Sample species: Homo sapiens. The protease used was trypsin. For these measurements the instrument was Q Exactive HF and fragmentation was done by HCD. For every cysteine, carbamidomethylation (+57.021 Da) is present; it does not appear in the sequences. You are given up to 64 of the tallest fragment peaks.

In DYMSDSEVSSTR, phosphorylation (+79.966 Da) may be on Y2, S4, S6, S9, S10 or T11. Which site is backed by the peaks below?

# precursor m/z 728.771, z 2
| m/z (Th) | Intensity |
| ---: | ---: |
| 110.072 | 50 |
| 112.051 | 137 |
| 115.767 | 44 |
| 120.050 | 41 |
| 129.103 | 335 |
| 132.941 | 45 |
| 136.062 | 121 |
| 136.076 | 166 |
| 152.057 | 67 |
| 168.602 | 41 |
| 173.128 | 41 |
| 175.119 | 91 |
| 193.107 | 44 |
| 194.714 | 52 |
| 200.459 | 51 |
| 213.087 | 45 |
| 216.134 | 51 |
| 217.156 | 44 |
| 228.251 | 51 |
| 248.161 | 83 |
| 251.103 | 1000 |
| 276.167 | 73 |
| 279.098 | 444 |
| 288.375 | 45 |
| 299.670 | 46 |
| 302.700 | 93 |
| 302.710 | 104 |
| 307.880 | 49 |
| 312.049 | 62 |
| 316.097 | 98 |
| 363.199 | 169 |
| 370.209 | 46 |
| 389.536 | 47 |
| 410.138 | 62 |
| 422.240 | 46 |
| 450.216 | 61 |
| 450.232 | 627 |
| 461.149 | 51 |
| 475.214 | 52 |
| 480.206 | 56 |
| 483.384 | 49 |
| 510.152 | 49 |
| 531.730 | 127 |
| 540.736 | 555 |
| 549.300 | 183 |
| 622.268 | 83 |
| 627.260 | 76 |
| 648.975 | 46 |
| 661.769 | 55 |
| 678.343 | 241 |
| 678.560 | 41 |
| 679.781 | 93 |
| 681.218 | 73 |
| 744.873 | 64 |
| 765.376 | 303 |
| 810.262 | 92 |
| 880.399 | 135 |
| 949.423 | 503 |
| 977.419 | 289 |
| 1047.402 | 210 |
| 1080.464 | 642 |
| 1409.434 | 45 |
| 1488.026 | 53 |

The fragment evidence, b2 at 279.098, b3 at 410.138 and y9 at 1047.402, agrees with S4 but not with Y2. Agreement with y7 at 765.376 and y8 at 880.399 is found for S4 but not for S6. S4 fits y4 at 450.232, y6 at 678.343 and y7 at 765.376; the alternative, S9, fails to. The site turns out to be S4: DYMS(+79.97)DSEVSSTR.

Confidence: secure, 99%
Peak labels: a2 (251.10) | y10-H3PO4 (1080.46) | y4 (450.23) | y10-H3PO4++ (540.74) | y9-H3PO4 (949.42) | b2 (279.10) | y7 (765.38) | y6 (678.34) | y9 (1047.40) | y5 (549.30) | y3 (363.20) | imm Y (136.08) | y8 (880.40) | precursor-H3PO4++ (679.78) | b7-H3PO4 (810.26) | y1 (175.12) | y11-H3PO4++ (622.27) | b6-H3PO4 (681.22) | y2 (276.17) | b3 (410.14) | y9-H3PO4++ (475.21)